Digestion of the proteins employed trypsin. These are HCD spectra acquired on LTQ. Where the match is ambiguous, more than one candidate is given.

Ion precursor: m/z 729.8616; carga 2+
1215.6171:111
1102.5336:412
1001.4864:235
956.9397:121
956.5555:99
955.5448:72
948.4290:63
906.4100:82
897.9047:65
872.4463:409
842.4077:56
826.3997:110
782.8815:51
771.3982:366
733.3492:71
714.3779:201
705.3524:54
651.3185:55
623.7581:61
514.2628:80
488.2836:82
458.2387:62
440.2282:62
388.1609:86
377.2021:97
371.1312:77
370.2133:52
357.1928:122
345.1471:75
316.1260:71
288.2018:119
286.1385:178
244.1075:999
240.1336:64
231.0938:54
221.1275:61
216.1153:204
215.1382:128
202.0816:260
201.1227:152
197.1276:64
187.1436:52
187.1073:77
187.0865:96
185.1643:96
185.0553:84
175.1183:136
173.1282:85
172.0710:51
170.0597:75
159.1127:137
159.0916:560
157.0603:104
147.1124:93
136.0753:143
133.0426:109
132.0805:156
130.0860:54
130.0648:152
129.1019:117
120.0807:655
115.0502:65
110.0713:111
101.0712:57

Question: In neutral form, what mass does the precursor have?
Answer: A neutral mass of 1457.709 Da follows from (m/z − 1.00728) × 2.

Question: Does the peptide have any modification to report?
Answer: No, none to report.

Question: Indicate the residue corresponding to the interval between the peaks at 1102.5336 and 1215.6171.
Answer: The gap is 113.0835, which matches leucine or isoleucine (L/I), residue mass 113.0841.

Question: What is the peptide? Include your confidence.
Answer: GWLTETGPEAELR, probability 99%

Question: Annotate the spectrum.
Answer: 244.1075: b2 | 159.0916: W immonium | 1102.5336: y10 | 872.4463: y8 | 771.3982: y7 | 1001.4864: y9 | 216.1153: a2 | 714.3779: y6 | 175.1183: y1 | 215.1382: int(LT) | 357.1928: b3 | 288.2018: y2 | 1215.6171: y11 | 488.2836: y4 | 197.1276: int(LT-H2O) | 458.2387: b4 | 440.2282: b4-H2O | 842.4077: b8 | 187.1436: int(LT-CO)